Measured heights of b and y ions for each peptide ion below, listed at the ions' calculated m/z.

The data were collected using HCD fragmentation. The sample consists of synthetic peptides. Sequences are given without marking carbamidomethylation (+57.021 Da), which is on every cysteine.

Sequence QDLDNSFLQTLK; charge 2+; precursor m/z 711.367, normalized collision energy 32
147.113; 0.700 (y1)
260.197; 0.380 (y2)
361.245; 0.880 (y3)
489.303; 0.670 (y4)
602.387; 0.790 (y5)
647.338; 0.240 (y11²⁺)
749.456; 0.840 (y6)
836.488; 1.000 (y7)
950.531; 0.900 (y8)
1065.557; 0.240 (y9)

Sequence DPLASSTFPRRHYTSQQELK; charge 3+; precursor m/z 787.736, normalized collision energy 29
147.113; 0.533 (y1)
213.087; 0.267 (b2)
260.197; 0.400 (y2)
326.171; 0.267 (b3)
397.208; 0.200 (b4)
723.384; 0.200 (y11²⁺)
939.484; 0.267 (y15²⁺)
983.000; 0.933 (y16²⁺)
1018.519; 1.000 (y17²⁺)
1051.506; 0.667 (b18²⁺)
1075.061; 0.333 (y18²⁺)
1108.048; 0.267 (b19²⁺)

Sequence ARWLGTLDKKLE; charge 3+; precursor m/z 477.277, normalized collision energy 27
148.060; 0.588 (y1)
228.146; 0.088 (b2)
259.171; 0.235 (y4²⁺)
261.145; 0.118 (y2)
292.669; 0.059 (b5²⁺)
316.684; 0.235 (y5²⁺)
343.193; 0.147 (b6²⁺)
373.226; 0.500 (y6²⁺)
389.239; 0.265 (y3)
414.225; 0.118 (b3)
423.750; 0.265 (y7²⁺)
452.261; 0.177 (y8²⁺)
517.334; 0.353 (y4)
527.309; 0.294 (b4)
584.330; 0.647 (b5)
585.343; 0.559 (b10²⁺)
601.843; 0.088 (y10²⁺)
632.361; 1.000 (y5)
641.885; 0.676 (b11²⁺)
685.378; 0.853 (b6)
745.445; 0.323 (y6)
798.462; 0.088 (b7)
846.493; 0.059 (y7)
903.515; 0.088 (y8)
913.489; 0.206 (b8)
1041.584; 0.059 (b9)

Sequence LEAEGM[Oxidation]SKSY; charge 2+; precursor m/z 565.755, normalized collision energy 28
182.081; 0.120 (y1)
243.134; 1.000 (b2)
269.113; 0.170 (y2)
314.171; 0.180 (b3)
397.208; 0.040 (y3)
443.214; 0.050 (b4)
444.692; 0.110 (y8²⁺)
475.218; 0.030 (b9²⁺)
484.240; 0.060 (y4)
509.213; 0.020 (y9²⁺)
631.276; 0.020 (y5)
688.297; 0.150 (y6)
817.340; 0.080 (y7)
862.398; 0.020 (b8)
888.377; 0.410 (y8)
949.430; 0.020 (b9)
1017.419; 0.080 (y9)

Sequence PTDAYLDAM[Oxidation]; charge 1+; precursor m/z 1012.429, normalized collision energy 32
166.053; 0.180 (y1)
199.108; 0.090 (b2)
237.090; 0.200 (y2)
314.135; 0.770 (b3)
352.117; 0.110 (y3)
385.172; 1.000 (b4)
465.201; 0.130 (y4)
548.235; 0.640 (b5)
628.265; 0.090 (y5)
661.319; 0.180 (b6)
776.346; 0.330 (b7)
847.383; 0.050 (b8)

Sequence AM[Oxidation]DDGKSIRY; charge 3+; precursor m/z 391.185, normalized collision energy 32
182.081; 0.120 (y1)
219.080; 0.040 (b2)
333.700; 0.020 (y5²⁺)
338.182; 0.180 (y2)
362.211; 0.150 (y6²⁺)
419.725; 0.240 (y7²⁺)
451.266; 0.190 (y3)
477.238; 0.150 (y8²⁺)
538.298; 1.000 (y4)
550.756; 0.050 (y9²⁺)
666.393; 0.060 (y5)
723.415; 0.210 (y6)
838.442; 0.150 (y7)
953.469; 0.050 (y8)

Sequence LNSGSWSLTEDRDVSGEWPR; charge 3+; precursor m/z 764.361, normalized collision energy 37
175.119; 0.355 (y1)
228.134; 0.622 (b2)
272.172; 0.344 (y2)
315.166; 0.089 (b3)
458.251; 0.533 (y3)
551.275; 0.822 (y9²⁺)
587.294; 0.111 (y4)
608.789; 0.367 (y10²⁺)
644.315; 0.167 (y5)
673.310; 0.167 (y11²⁺)
673.820; 0.111 (b12²⁺)
723.834; 0.367 (y12²⁺)
731.347; 0.244 (y6)
780.376; 0.311 (y13²⁺)
780.868; 0.267 (b14²⁺)
823.892; 0.989 (y14²⁺)
824.384; 0.778 (b15²⁺)
830.416; 0.322 (y7)
916.932; 0.511 (y15²⁺)
917.416; 0.400 (b17²⁺)
945.442; 0.222 (y8)
946.463; 0.111 (b9)
960.448; 0.367 (y16²⁺)
988.958; 0.478 (y17²⁺)
1032.474; 1.000 (y18²⁺)
1089.496; 0.378 (y19²⁺)
1101.544; 0.100 (y9)
1216.571; 0.089 (y10)

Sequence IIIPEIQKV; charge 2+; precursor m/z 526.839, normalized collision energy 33
227.175; 1.000 (b2)
246.181; 0.090 (y2)
340.259; 0.040 (b3)
357.213; 0.350 (y6²⁺)
374.240; 0.090 (y3)
413.755; 0.040 (y7²⁺)
470.297; 0.020 (y8²⁺)
487.324; 0.110 (y4)
616.366; 0.060 (y5)
713.419; 0.900 (y6)
826.503; 0.410 (y7)
939.587; 0.040 (y8)